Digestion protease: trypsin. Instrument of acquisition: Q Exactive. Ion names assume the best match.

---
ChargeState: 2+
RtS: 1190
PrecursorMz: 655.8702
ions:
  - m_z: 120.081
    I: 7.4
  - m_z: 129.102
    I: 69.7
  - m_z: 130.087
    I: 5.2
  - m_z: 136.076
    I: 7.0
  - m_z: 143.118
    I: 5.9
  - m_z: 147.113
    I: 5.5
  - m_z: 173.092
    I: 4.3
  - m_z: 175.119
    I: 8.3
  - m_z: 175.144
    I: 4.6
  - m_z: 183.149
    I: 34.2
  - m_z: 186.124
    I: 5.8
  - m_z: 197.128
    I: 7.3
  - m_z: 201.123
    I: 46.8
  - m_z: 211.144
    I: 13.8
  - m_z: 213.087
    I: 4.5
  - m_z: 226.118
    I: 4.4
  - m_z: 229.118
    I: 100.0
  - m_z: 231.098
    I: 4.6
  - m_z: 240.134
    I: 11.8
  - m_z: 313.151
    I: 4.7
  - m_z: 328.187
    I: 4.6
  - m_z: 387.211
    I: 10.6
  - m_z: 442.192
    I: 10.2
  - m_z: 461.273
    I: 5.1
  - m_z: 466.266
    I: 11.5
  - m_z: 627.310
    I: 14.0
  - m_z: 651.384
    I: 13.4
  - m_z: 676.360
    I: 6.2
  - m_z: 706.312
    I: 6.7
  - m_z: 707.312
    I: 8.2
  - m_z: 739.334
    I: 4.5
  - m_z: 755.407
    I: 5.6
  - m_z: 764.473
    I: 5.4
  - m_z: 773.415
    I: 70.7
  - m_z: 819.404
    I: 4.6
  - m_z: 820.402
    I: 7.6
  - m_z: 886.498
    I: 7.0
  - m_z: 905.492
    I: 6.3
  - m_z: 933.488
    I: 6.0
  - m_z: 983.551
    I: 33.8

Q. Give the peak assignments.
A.
b2 229.118
y7 773.415
y1-H2O 129.102
a2 201.123
int(PL-CO) 183.149
y9 983.551
int(PSQEGK) 627.310
int(PL) 211.144
y7 2+ 387.211
int(PSQE) 442.192
int(VP) 197.128
y8 886.498
y6 676.360
int(GK) 186.124
y7-H2O 755.407
y1 147.113
y1-NH3 130.087
y4 461.273
int(PSQ) 313.151
b3 328.187

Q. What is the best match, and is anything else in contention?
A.
1. VEVPLPSQEGKK | 99%